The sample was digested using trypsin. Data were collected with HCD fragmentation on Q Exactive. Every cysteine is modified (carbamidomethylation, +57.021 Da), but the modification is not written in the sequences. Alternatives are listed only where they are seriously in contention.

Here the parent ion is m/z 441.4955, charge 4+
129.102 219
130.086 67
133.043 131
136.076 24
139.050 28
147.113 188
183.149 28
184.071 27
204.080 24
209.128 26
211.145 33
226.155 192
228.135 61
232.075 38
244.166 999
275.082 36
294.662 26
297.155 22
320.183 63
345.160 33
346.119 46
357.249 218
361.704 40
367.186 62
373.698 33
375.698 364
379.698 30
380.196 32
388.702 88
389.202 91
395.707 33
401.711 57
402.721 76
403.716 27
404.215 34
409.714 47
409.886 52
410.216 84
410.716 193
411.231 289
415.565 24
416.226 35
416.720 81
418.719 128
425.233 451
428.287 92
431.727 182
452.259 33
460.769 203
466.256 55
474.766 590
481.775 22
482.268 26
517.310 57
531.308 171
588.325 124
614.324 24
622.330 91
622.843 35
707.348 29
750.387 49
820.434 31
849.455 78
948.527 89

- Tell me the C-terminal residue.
  It is lysine (K).

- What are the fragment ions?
  y1	147.113
y2	244.166
y3	357.249
y4	428.287
y5++	294.662
b5	622.330
b6	750.387
b6++	375.698
b7	849.455
b7++	425.233
b8	948.527
b8++	474.766
b9++	531.308
y1-H2O	129.102
y1-NH3	130.086
y2-H2O	226.155
b6-NH3++	367.186
b7-H2O++	416.226
b7-NH3++	416.720
b8-NH3++	466.256
p+++	588.325
internal IP-CO	183.149
internal CA-CO	204.080
internal IP	211.145
internal QV	228.135
internal CA	232.075
internal NC	275.082
internal CAI	345.160
internal NCA	346.119
immonium C(cam)	133.043

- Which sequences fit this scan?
  1) KIQDHQVVINCAIPK, probability 0.99